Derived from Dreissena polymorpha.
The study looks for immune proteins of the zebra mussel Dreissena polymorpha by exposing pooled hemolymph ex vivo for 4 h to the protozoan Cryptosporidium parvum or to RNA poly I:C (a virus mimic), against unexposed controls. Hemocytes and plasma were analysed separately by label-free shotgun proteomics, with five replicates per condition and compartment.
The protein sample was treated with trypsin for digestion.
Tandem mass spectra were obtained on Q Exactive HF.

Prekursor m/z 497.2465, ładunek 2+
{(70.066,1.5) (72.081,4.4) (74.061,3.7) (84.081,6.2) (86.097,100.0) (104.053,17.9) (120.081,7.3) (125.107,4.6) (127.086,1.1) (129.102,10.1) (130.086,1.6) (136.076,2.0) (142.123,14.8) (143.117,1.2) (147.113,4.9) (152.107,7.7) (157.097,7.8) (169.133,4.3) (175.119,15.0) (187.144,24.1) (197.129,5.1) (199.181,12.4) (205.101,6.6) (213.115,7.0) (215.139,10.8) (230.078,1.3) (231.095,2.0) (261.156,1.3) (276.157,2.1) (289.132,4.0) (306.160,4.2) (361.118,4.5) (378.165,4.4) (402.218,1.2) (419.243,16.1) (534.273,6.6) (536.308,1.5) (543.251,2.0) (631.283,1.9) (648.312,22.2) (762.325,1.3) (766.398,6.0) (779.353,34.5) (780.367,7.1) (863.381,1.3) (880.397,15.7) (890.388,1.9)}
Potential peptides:
* LTMNDLMR	99%
Formula: C40H72N12O13S2
Monoisotopic mass: 992.4783 Da
Mass error: +0.1 ppm
Backbone bonds with an ion: 7 of 7
Organism: Dreissena polymorpha
Observed mass: 992.478 Da
What each peak is:
175.119 → y1
306.160 → y2
419.243 → y3
534.273 → y4
648.312 → y5
779.353 → y6
880.397 → y7
215.139 → b2
289.132 → y2-NH3
402.218 → y3-NH3
631.283 → y5-NH3
762.325 → y6-NH3
863.381 → y7-NH3
197.129 → b2-H2O
187.144 → a2
230.078 → int(ND)
361.118 → int(MND)
74.061 → immonium T
86.097 → immonium L/I
104.053 → immonium M